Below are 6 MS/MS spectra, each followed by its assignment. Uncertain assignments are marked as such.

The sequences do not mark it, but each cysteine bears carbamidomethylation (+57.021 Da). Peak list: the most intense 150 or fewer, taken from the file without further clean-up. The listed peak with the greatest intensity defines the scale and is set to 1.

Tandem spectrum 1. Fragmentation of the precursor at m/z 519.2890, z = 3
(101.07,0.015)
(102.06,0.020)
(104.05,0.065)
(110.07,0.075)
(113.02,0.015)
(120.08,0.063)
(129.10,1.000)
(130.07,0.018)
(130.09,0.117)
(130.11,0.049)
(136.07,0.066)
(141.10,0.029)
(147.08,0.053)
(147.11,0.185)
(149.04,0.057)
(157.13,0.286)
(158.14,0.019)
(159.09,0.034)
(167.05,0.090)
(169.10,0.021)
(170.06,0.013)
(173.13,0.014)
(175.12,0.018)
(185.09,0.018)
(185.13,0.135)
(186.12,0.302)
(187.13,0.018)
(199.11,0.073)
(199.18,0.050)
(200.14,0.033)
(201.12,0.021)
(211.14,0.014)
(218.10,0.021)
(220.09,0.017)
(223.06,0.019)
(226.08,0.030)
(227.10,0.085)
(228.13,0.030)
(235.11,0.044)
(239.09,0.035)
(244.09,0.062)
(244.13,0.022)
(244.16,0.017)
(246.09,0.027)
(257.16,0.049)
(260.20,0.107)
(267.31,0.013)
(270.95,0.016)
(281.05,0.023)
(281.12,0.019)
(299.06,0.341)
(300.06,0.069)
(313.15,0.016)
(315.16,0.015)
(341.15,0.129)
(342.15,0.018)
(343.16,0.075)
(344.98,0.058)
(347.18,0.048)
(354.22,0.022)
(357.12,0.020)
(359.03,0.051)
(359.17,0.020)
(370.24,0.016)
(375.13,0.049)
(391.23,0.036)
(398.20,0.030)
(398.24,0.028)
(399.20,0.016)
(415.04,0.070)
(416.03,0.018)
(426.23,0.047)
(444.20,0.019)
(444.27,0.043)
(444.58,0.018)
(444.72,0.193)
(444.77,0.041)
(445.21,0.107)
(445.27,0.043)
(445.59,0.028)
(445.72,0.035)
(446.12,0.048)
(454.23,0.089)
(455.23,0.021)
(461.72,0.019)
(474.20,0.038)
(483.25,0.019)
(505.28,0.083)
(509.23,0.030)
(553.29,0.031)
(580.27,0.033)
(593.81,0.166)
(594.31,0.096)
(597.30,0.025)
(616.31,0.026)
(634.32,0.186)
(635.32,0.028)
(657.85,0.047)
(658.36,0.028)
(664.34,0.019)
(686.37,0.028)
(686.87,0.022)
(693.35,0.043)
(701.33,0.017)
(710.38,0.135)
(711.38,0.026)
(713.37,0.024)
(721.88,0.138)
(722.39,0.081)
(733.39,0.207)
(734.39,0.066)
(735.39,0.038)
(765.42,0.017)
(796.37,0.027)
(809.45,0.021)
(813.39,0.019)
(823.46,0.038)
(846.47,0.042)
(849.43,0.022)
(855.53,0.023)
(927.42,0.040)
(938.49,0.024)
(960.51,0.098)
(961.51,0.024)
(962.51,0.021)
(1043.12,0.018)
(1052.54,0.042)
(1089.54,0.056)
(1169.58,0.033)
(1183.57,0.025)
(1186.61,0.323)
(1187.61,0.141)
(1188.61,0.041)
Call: LKKLSVMDT(ph)LSLK (prob. 0.85); LKKLS(ph)VMDTLSLK (prob. 0.10)
The site of the modification is ambiguous.
Mods: phosphorylation on T9; Calculated mass: 1554.8456 Da; Residues the ladder does not order: L4-L10
Peaks accounted for, taking the likeliest candidate: 104.05 immonium M, 129.10 y(1)-18, 147.11 y(1), 186.12 b(3)^2, 260.20 y(2), 347.18 y(3), 445.21 y(8)-98^2, 593.81 y(10)^2, 657.85 y(11)^2, 721.88 y(12)^2, 1186.61 y(10), 1187.61 y(10) 13C

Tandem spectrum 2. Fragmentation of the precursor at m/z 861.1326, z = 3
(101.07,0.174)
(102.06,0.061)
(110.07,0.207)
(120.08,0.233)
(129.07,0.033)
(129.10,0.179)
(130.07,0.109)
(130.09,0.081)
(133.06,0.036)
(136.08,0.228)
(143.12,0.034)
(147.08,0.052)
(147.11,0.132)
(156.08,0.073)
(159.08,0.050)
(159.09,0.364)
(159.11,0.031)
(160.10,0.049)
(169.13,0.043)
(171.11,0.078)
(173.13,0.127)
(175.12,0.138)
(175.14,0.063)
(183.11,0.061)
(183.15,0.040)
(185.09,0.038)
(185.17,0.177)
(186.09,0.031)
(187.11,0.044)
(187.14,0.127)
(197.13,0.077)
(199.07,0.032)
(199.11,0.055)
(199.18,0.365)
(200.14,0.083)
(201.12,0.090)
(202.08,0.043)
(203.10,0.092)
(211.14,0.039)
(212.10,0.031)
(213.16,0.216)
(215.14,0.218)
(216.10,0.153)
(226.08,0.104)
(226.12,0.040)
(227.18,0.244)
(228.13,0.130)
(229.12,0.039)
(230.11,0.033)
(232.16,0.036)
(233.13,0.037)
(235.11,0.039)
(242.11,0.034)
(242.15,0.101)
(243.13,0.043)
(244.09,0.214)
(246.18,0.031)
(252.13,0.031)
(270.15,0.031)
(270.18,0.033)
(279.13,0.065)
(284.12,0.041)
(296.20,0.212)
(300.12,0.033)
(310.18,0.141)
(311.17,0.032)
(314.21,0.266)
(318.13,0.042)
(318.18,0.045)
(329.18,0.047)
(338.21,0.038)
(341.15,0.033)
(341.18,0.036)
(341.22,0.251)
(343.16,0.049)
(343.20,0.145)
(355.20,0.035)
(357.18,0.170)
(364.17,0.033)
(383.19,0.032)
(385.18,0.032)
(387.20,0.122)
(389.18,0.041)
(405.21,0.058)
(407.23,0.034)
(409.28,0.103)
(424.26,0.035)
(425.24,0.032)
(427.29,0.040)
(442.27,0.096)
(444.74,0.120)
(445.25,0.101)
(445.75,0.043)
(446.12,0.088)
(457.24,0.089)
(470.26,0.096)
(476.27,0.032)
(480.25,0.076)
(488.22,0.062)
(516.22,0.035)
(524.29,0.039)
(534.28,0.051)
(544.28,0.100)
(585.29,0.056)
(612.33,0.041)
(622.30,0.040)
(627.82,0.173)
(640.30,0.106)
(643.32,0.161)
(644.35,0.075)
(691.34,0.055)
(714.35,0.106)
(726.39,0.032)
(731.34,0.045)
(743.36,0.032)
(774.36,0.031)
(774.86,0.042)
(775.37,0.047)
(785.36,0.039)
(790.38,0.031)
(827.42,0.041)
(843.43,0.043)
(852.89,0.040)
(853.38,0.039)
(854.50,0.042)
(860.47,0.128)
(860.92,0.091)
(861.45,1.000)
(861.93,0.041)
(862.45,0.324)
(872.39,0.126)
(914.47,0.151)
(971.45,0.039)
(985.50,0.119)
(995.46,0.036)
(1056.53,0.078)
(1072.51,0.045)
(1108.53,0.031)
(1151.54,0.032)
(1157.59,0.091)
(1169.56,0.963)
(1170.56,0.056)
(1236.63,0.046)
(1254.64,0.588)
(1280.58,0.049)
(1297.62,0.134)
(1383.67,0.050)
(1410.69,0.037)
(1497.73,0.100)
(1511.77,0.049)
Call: (ac)-QPVKS(ph)LLVLLLS(ph)LFEFIYKK at M+1 (prob. 0.80); (ac)-QPVKS(ph)LLVLLLSLFEFIY(ph)KK at M+1 (prob. 0.15)
The site of the modification is ambiguous.
Peaks accounted for, taking the likeliest candidate: 120.08 immonium F, 129.10 y(1)-18, 136.08 immonium Y, 143.12 a(1), 147.11 y(1), 171.11 b(1), 444.74 b(7)^2, 544.28 y(8)^2, 627.82 y(9)^2, 775.37 b(6), 827.42 y(6), 1157.59 y(18)^2, 1236.63 y(9)-18, 1254.64 y(9)

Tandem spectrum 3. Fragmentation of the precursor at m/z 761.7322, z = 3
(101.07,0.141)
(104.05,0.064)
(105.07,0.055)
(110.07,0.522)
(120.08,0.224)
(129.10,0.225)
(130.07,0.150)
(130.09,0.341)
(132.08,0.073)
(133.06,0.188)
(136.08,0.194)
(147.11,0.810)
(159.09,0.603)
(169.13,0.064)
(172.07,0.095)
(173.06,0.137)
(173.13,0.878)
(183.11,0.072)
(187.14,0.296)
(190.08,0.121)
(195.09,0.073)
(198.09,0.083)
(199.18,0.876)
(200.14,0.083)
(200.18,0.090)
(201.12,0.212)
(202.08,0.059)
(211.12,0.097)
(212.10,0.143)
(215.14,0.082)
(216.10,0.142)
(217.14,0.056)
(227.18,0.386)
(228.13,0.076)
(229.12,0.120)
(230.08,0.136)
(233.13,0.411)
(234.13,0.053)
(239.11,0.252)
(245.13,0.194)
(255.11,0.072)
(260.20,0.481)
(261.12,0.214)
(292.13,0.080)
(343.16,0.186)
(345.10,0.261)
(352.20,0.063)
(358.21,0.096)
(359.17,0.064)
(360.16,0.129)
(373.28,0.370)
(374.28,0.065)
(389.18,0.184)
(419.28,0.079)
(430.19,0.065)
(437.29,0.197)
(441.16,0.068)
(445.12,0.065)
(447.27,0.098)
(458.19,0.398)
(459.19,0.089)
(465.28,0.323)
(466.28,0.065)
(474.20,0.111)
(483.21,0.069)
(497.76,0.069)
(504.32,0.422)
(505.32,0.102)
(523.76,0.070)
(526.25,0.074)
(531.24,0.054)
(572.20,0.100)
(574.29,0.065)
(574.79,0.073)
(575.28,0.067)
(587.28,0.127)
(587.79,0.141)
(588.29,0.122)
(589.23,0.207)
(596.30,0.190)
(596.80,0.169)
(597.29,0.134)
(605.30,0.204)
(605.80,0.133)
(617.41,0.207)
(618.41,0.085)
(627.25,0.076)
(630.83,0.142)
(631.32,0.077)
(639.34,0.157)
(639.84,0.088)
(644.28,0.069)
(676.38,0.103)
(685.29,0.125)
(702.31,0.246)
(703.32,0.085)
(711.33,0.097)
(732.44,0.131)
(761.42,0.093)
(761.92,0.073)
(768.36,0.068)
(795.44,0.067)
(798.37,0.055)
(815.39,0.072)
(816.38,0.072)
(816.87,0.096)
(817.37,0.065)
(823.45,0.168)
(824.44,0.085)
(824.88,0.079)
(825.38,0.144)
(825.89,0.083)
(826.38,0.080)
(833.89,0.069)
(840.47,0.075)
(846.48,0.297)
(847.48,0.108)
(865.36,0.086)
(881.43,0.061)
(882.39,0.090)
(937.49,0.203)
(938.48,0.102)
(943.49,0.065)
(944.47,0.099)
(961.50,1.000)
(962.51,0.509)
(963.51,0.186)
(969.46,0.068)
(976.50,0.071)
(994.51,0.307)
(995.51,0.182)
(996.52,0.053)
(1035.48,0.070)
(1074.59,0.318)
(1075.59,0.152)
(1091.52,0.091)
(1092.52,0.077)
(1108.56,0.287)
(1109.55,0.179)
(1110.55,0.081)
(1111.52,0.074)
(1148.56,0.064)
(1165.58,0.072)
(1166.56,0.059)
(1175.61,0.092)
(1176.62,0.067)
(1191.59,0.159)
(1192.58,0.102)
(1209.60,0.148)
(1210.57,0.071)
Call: no peptide assigned

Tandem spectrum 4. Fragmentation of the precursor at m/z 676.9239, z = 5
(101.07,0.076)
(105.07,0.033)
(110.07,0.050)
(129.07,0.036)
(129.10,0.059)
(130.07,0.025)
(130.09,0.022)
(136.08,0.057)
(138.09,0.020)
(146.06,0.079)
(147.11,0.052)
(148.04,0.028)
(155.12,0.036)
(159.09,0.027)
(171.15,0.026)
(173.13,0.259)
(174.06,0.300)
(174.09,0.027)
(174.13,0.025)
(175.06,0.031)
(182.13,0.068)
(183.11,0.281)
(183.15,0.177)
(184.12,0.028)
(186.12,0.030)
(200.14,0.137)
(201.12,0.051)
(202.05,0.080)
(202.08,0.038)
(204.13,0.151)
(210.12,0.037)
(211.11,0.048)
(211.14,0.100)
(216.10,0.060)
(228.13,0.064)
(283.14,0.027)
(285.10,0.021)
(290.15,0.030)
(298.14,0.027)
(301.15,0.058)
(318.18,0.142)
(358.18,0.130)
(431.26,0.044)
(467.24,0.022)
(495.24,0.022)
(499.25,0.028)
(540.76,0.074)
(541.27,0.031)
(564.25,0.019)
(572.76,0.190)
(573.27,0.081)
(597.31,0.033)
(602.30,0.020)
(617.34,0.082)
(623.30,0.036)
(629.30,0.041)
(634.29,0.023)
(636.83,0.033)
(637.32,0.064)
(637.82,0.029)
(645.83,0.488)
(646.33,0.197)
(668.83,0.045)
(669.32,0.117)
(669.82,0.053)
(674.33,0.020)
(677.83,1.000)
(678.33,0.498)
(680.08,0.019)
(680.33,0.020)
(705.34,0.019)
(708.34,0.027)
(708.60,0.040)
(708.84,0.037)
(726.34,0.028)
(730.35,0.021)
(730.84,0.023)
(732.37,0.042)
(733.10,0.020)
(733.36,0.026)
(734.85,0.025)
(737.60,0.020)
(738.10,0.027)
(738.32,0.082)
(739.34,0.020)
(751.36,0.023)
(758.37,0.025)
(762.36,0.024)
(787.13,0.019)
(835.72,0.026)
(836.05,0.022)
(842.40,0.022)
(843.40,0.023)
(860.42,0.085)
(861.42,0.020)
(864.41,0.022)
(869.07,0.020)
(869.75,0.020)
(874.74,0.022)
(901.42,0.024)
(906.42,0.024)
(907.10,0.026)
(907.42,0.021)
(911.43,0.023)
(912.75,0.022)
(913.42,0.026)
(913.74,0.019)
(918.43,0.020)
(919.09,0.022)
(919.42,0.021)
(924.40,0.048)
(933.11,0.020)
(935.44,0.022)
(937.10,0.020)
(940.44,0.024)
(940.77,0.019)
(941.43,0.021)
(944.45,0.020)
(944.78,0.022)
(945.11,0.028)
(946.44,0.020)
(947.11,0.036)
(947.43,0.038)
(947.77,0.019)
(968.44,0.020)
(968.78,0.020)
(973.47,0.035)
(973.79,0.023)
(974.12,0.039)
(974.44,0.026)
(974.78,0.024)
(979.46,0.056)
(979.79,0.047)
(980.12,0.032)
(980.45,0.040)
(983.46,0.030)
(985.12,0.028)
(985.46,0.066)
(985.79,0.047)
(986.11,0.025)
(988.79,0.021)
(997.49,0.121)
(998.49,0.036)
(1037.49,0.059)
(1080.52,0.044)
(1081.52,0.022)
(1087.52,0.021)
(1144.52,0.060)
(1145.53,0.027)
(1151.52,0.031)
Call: unassigned

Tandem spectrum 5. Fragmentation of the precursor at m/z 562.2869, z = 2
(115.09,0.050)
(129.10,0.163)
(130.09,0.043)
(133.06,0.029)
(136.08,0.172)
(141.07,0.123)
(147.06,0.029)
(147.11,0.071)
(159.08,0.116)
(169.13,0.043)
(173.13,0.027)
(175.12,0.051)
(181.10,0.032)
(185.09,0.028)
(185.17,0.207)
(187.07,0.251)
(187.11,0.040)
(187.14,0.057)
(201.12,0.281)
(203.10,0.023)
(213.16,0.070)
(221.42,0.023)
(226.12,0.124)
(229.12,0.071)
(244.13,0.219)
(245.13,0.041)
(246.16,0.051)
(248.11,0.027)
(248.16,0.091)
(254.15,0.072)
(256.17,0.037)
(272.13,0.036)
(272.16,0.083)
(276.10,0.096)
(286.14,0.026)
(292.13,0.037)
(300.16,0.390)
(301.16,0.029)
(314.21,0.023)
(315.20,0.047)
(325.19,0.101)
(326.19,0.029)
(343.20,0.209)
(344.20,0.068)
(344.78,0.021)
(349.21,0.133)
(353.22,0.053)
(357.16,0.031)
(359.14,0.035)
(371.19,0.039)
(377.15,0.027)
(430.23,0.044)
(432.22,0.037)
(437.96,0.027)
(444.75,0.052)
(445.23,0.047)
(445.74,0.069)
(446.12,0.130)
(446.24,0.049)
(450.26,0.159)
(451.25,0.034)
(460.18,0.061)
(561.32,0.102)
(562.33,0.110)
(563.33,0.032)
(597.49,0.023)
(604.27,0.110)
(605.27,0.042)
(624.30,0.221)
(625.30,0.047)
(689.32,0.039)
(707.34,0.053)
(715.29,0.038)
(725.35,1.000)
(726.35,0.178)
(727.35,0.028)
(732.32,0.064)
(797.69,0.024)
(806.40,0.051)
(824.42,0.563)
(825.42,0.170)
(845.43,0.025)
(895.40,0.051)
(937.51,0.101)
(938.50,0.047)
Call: SVLARS(ph)GTPR (prob. 0.60); SVLARSGT(ph)PR (prob. 0.40)
The site of the modification is ambiguous.
Peaks accounted for, taking the likeliest candidate: 159.08 a(2), 169.13 b(2)-18, 175.12 y(1), 187.07 b(2), 254.15 y(2)-18, 272.16 y(2) or a(3), 300.16 b(3), 343.20 a(4), 353.22 b(4)-18, 371.19 b(4), 430.23 y(4), 806.40 y(7)-18, 824.42 y(7), 825.42 y(7) 13C, 937.51 y(8)

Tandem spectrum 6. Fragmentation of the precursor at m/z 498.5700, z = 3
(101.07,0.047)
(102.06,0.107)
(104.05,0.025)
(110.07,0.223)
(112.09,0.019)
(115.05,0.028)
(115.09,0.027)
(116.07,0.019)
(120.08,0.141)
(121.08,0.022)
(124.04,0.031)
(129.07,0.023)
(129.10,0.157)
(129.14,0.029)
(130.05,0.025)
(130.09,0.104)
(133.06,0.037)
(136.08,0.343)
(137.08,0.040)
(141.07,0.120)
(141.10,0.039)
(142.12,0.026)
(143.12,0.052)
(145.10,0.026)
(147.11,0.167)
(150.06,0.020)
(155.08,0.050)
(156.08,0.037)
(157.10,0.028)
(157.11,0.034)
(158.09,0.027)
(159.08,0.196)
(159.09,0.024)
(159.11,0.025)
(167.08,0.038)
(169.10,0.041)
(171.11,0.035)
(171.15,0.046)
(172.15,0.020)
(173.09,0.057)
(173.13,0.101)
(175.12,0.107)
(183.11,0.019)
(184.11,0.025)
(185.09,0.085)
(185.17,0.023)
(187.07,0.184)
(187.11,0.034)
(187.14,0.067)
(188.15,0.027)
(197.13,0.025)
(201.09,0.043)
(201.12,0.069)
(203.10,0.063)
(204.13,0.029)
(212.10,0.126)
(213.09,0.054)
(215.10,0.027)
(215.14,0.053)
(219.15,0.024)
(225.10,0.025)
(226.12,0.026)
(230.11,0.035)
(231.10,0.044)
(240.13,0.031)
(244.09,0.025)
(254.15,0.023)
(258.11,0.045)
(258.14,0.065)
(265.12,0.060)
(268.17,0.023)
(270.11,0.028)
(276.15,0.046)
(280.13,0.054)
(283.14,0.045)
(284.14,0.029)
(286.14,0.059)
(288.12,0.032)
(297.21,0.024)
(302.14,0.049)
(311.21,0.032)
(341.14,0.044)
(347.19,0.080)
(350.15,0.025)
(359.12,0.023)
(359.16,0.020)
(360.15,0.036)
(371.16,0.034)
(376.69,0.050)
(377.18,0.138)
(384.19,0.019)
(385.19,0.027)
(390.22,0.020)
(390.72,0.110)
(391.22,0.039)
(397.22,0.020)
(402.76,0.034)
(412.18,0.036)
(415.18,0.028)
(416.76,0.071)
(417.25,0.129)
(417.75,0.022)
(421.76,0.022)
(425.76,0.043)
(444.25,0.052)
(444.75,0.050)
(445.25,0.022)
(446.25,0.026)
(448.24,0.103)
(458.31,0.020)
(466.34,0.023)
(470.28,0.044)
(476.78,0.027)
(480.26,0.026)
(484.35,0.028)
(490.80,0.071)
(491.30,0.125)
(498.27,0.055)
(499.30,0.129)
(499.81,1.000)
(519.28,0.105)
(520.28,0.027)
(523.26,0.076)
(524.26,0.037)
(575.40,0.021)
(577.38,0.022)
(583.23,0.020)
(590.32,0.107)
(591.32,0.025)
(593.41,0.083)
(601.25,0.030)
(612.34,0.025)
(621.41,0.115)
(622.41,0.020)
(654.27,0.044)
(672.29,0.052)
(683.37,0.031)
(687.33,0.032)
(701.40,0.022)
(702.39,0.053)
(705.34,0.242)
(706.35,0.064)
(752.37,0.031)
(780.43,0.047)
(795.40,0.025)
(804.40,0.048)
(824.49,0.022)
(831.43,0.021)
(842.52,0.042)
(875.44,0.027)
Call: (ac)-HKEAT(ph)VDILCGK at M+1 (prob. 0.95)
Mods: acetylation on the N-terminus and phosphorylation on T5; Calculated mass: 1491.6793 Da; Residues the ladder does not order: H1-K2, E3-T5, I8-G11
Peaks accounted for: 110.07 immonium H, 129.10 y(1)-18, 147.11 y(1), 280.13 a(2), 402.76 y(7)^2, 590.32 y(5), 593.41 y(10)^2, 705.34 y(6), 706.35 y(6) 13C, 804.40 y(7)

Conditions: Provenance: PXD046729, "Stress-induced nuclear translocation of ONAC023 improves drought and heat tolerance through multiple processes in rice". The origin of the sample is Oryza sativa. Conditions of this sample: strain: Zhonghua 11 (japonica); material: seedlings; extract: anti-FLAG immunoprecipitation, in-gel trypsin digest. Instrument | LTQ Orbitrap Velos. Low-resolution MS/MS; allow 0.5 m/z on fragment masses.